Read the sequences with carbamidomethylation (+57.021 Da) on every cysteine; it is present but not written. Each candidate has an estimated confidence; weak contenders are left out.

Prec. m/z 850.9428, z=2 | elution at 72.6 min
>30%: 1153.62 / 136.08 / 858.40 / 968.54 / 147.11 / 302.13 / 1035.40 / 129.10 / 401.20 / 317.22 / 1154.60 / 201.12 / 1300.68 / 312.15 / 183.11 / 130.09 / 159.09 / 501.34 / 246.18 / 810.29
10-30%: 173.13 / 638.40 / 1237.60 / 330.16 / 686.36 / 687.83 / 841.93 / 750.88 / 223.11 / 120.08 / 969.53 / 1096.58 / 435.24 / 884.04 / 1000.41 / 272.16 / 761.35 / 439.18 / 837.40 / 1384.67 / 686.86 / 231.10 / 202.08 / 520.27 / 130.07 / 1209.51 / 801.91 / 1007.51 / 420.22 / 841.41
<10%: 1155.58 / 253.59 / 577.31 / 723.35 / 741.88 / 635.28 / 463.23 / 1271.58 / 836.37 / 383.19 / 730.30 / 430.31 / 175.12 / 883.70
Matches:
  VTEAFGQGCLHAIAVK: 0.99
Modified residues: only the fixed ones
Theoretical neutral mass: 1699.8716 Da
Precursor error: -0.3 ppm
Explained intensity: 58%
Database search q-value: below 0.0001
Protein match: Orn/DAP/Arg decarboxylase 2 N-terminal domain-containing protein (NEMVEDRAFT_v1g237274, A7SHW6)
Species: Nematostella vectensis
Neutral mass: 1699.871 Da
Order not shown by the fragments: V1-T2, G8-L10
Explained peaks: imm. F = 120.08, y_1-H2O = 129.10, y_1-NH3 = 130.09, y_1 = 147.11, a_2 = 173.13, b_2-H2O = 183.11, b_2 = 201.12, internal TE = 231.10, y_2 = 246.18, internal TEA = 302.13, b_3-H2O = 312.15, y_3 = 317.22, b_3 = 330.16, b_4-H2O = 383.19, b_4 = 401.20, y_4 = 430.31, y_5 = 501.34, y_11^2 = 577.31, y_6 = 638.40, y_13^2 = 686.36, y_14-H2O^2 = 741.88, y_14^2 = 750.88, y_9 = 968.54, y_10 = 1096.58, y_11 = 1153.62, b_12 = 1271.58, y_12 = 1300.68, b_13 = 1384.67

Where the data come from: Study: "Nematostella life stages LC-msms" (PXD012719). Organism of origin: Nematostella vectensis. Protein digestion was performed with trypsin. Acquisition details: instrument Q Exactive, fragmentation HCD.